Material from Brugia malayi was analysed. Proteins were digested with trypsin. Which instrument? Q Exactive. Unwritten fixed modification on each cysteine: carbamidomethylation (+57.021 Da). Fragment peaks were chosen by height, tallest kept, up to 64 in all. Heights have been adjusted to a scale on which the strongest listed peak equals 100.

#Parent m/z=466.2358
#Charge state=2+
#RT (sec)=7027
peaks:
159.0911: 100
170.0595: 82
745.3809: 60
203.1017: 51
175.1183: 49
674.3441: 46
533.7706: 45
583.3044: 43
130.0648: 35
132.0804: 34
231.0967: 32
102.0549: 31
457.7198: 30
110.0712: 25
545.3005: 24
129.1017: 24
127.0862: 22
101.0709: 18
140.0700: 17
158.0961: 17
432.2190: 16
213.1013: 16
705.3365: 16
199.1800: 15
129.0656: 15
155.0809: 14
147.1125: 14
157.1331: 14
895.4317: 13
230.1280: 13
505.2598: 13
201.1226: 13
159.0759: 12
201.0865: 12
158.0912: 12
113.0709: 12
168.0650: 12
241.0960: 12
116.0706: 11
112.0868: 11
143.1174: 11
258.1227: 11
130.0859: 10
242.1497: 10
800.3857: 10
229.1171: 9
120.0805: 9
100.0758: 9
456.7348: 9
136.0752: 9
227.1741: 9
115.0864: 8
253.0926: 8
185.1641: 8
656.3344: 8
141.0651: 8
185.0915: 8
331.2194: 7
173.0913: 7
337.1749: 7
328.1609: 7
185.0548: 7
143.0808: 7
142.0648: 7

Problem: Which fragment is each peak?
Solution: 159.0911 (imm W), 745.3809 (y6), 175.1183 (y1), 674.3441 (y5), 102.0549 (imm E), 457.7198 (p-NH3++), 545.3005 (y4), 101.0709 (imm Q), 432.2190 (y3), 230.1280 (a2), 158.0912 (y1-NH3), 112.0868 (imm R-NH3), 258.1227 (b2), 656.3344 (y5-H2O)

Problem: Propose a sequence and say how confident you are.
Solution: WAELQER
Confidence in the match: 99%
Lower-ranked matches: none close

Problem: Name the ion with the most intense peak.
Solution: The signal at m/z 159.0911 is annotated imm W: the immonium ion of tryptophan.

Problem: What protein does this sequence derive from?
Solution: Bm10153 (Bm10153, A0A0H5BRY2), residues 15 to 21.